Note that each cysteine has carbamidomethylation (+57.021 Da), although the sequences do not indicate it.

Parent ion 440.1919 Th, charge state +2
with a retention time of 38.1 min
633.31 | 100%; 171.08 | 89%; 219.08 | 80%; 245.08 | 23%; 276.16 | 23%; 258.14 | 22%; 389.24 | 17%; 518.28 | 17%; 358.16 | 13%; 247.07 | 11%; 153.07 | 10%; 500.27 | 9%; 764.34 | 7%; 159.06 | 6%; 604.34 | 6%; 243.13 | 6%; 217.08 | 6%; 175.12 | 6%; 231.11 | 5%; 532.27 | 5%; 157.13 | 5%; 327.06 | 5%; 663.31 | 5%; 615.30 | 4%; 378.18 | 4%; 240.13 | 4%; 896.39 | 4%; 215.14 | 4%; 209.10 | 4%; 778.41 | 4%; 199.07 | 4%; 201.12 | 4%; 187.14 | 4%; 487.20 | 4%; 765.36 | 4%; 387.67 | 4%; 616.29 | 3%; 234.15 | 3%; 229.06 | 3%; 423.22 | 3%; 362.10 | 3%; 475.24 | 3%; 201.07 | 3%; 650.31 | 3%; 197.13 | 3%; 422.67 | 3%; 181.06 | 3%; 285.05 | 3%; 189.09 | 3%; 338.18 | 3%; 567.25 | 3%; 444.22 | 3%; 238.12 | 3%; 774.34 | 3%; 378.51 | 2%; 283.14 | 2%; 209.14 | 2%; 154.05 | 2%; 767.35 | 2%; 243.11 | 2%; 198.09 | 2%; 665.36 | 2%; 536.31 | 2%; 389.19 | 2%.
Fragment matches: 276.16 y2, 389.24 y3, 518.28 y4, 633.31 y5, 764.34 y6, 247.07 b2, 362.10 b3, 258.14 y2-H2O, 500.27 y4-H2O, 615.30 y5-H2O, 616.29 y5-NH3, 229.06 b2-H2O, 219.08 a2, 215.14 int. EL-CO, 217.08 int. DE-CO, 243.13 int. EL, 245.08 int. DE, 358.16 int. DEL, 487.20 int. DELE
Sequence: DMDELEK [99%]
Chemical formula: C35H58N8O16S
Calculated mass: 878.3691 Da
Protein match: Succinate--CoA ligase [ADP-forming] subunit beta (sucC, O67546)
Protein positions: 65-71
Species: Aquifex aeolicus

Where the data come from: Organism(s): Aquifex aeolicus. The sample: strain: VF5; material: cells; medium: SME mineral medium with thiosulfate under H2/CO2; time: late exponential phase; extract: total protein extract (5% SDS), S-Trap digestion. The protease here was trypsin. Instrument: Q Exactive, HCD.